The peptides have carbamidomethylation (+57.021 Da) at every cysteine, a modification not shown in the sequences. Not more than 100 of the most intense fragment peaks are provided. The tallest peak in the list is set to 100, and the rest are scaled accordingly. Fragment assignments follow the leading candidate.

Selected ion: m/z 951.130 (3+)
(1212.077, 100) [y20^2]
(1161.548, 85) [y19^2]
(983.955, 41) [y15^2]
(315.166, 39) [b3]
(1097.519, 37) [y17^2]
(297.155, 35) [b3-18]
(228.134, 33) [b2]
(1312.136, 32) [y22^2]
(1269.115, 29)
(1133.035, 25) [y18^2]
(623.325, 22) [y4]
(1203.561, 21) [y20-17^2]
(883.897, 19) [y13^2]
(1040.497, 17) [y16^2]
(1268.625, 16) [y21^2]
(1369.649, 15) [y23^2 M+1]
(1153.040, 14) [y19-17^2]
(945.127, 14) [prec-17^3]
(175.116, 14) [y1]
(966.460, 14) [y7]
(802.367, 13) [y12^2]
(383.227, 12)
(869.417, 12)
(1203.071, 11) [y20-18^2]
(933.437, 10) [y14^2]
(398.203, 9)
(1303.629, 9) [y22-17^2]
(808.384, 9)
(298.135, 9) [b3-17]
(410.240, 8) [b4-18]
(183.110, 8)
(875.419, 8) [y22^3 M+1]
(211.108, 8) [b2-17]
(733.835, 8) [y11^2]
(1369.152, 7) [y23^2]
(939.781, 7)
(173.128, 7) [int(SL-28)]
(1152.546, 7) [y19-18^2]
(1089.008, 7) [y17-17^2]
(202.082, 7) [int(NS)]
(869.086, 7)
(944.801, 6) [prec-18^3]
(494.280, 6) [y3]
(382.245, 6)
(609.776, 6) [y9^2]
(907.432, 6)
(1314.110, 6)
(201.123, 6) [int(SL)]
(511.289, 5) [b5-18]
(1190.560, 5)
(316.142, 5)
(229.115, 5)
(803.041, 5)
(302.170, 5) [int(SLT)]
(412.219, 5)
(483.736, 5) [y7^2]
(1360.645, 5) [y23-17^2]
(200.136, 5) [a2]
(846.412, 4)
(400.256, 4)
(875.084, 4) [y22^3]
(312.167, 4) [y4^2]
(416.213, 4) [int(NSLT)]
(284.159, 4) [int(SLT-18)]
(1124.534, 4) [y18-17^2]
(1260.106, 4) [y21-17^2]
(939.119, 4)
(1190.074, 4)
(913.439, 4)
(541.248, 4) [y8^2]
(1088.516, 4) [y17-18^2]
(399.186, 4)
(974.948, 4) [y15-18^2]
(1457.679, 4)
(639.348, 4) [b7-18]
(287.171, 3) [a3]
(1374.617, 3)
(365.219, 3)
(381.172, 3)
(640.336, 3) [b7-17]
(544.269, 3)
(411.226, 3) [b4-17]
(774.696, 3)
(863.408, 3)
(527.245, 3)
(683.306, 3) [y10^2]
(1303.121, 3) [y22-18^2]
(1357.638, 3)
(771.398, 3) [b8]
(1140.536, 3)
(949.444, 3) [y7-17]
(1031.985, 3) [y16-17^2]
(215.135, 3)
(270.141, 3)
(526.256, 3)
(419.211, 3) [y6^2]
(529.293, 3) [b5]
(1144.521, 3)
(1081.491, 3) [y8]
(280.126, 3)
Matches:
* INSLTGANITVYHTFHDEVDEYRR with an M+1 precursor, 90%
Theoretical neutral mass: 2849.3733 Da
Share of listed intensity explained: 80%
Source protein: DNA-dependent metalloprotease SPRTN (SPRTN, Q9H040)
Residues: 141-164

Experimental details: The analysed material came from Homo sapiens. The sample was digested using trypsin. Fragmentation technique: HCD.